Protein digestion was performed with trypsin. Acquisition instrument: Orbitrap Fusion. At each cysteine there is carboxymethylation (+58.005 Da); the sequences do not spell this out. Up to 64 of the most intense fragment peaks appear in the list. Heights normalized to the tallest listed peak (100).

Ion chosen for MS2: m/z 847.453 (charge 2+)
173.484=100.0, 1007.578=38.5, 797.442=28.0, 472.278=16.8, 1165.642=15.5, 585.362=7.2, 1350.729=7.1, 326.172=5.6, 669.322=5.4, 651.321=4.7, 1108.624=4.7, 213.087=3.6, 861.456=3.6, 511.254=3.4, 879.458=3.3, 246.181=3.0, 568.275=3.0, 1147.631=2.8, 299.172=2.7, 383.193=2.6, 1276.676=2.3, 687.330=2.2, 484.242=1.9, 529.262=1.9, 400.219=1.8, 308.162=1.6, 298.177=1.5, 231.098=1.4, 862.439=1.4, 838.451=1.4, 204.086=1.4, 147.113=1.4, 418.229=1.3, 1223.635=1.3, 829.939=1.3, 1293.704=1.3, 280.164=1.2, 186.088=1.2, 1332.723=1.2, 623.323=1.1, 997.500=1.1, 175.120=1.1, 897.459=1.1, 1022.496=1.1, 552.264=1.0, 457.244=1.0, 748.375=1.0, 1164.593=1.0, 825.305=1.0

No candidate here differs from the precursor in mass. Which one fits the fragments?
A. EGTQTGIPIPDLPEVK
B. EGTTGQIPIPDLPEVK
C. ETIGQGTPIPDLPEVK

C fits best.

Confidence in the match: high, 99%
Assigned peaks:
1007.578 → y9
797.442 → y7
472.278 → y4
1165.642 → y11
585.362 → y5
1350.729 → y13
326.172 → b3-H2O
669.322 → b7-H2O
1108.624 → y10
213.087 → b2-H2O
511.254 → b5-H2O
879.458 → b9-H2O
246.181 → y2
568.275 → b6-H2O
1147.631 → y11-H2O
299.172 → internal IGQ
383.193 → b4-H2O
1276.676 → y12-NH3
687.330 → b7
529.262 → b5
400.219 → internal TIGQ
231.098 → b2
838.451 → parent-H2O^2+
147.113 → y1
1293.704 → y12
186.088 → internal GQ
1332.723 → y13-H2O
897.459 → b9
552.264 → internal PDLPE